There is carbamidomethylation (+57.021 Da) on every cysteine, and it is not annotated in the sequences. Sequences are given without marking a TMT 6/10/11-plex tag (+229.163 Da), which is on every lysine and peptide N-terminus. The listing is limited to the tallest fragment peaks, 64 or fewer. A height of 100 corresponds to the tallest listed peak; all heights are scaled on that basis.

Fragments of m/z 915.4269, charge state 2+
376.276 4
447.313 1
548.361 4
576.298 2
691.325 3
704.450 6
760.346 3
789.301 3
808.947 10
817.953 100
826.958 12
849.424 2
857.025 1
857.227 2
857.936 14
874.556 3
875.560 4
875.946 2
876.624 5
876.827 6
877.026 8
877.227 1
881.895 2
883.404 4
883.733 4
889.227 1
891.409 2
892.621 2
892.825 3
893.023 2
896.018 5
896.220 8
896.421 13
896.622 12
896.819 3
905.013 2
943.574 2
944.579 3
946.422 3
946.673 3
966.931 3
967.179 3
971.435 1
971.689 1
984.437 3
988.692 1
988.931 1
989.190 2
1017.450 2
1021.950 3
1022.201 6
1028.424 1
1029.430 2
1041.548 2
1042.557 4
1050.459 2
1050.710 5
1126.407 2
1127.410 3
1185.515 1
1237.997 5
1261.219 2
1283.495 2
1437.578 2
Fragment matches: 376.276 = y1 +K, 447.313 = y2 +A, 548.361 = y3 +T, 704.450 = y5 +GV, 874.556 = y7 +GI, 1041.548 = y8 +S[Phospho], 789.301 = b4, 1126.407 = b7 +S[Phospho]GI, 943.574 = y8-H3PO4, 576.298 = b3-H3PO4, 691.325 = b4-H3PO4, 1028.424 = b7-H3PO4, 1127.410 = b7 M+1
Possible peptides:
- YNS[Phospho]DS[Phospho]GIGVTAK	probable, 90%
Precursor error: -1.2 ppm
Protein match: Rhoptry protein RHOP148 (PF3D7_1366400, A0A5K1K9G4)
Residues: 217-228

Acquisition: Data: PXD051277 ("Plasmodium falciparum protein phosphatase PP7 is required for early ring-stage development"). The sample under study is from Plasmodium falciparum 3D7. Sample details: strain: 3D7 DiCre PP7-HA:loxP; material: schizonts (saponin-lysed parasite pellet); medium: RPMI 1640 with Albumax II in human erythrocytes; extract: SMOAC phosphopeptide enrichment, basic reversed-phase fractionation; tmt channels: vehicle (DMSO) vs rapamycin-induced PP7 disruption, 5 each; fraction: fraction 4. The proteins had been digested by trypsin. Precursors were fragmented using CID; instrument: Orbitrap Eclipse.